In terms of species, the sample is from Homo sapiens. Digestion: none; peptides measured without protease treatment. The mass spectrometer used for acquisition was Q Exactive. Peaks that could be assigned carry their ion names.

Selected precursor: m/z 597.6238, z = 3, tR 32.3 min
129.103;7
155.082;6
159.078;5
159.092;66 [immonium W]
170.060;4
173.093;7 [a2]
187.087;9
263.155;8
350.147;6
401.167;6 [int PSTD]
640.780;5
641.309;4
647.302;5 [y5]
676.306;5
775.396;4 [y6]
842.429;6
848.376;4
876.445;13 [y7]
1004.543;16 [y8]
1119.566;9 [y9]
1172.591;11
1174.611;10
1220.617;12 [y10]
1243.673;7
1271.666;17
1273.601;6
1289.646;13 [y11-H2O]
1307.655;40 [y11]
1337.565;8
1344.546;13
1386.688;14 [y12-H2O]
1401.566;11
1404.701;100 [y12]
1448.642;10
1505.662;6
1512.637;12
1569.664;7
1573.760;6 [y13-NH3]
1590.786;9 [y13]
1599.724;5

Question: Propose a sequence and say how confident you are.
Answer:
- EAWPSTDKTKREEVD [0.99]

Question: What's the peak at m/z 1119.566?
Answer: Ion y9 is the peak at m/z 1119.566: the last 9 residues (DKTKREEVD), charge 1+.